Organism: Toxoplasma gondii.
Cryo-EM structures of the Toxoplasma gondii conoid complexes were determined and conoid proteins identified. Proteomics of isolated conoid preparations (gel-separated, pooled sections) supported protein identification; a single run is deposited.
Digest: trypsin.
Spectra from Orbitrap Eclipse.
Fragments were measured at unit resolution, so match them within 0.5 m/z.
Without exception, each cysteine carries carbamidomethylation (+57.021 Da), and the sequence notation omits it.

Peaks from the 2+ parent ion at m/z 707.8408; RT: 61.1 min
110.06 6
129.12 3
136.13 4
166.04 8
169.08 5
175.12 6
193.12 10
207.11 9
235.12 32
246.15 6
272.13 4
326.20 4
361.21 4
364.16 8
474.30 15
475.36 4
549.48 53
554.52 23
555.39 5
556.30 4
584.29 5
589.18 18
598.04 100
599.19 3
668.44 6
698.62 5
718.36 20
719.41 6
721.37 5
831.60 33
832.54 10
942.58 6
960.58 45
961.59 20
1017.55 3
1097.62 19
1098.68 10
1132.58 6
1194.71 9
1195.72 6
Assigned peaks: 175.12 [y1+ +R] | 361.21 [y2+ +W] | 474.30 [y3+ +I] | 589.18 [y4+ +D] | 718.36 [y5+ +E] | 831.60 [y6+ +I] | 960.58 [y7+ +E] | 1097.62 [y8+ +H] | 549.48 [y8++] | 1194.71 [y9+ +P] | 598.04 [y9++] | 584.29 [b5+] | 942.58 [y7-H2O+] | 193.12 [a2+] | 110.06 [H immonium] | 136.13 [Y immonium] | 475.36 [y3+ M+1] | 719.41 [y5+ M+1] | 832.54 [y6+ M+1] | 961.59 [y7+ M+1] | 1098.68 [y8+ M+1] | 1195.72 [y9+ M+1]
Peptide call: GYPHEIEDIWR - 0.99
Molecular formula: C65H91N17O19
Calculated mass: 1413.6677 Da
Share of listed intensity explained: 75%
Cleavages seen: 9 of 10
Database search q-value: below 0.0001
Protein match: Alpha-galactosidase (TGME49_254880, S8FD94)
Location: 449-459
Protein's organism: Toxoplasma gondii
Measured neutral mass: 1413.667 Da
Stretches of unproven order: G1-Y2